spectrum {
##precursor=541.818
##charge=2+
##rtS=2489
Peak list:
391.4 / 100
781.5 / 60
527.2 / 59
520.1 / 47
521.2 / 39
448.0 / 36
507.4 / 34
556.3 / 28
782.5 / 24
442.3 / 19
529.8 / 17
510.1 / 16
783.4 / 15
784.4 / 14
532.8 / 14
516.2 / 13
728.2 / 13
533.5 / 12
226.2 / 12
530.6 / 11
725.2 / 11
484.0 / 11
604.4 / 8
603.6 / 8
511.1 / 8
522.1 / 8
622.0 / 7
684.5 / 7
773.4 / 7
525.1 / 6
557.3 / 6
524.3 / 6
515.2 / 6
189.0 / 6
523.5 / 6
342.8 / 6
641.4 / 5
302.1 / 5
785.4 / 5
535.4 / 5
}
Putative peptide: GMLPKNPLGR (99%)
Monoisotopic mass: 1081.6066 Da; Measured neutral mass: 1081.621 Da; Stretches of unproven order: G1-M2, P7-R10
What each peak is:
b2 189.0
b3 302.1
y6²⁺ 342.8
y7²⁺ 391.4
y4 442.3
y8²⁺ 448.0
b5 527.2
prec-H2O²⁺ 532.8
y5 556.3
y5 M+1 557.3
b6 641.4
y6 684.5
y7 781.5
y7 M+1 782.5

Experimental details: Cells washed in phosphate buffer, sonicated, proteins precipitated with 2D Clean-Up kit, resuspended in urea buffer; label-free LC-MS/MS on Orbitrap Fusion. Sample conditions: organism: Azotobacter chroococcum; strain: NCIMB 8003; material: cells. Protein digestion was performed with trypsin. Precursors were fragmented using CID; instrument: Orbitrap Fusion. Fragment masses are of low resolution, good to about 0.5 m/z.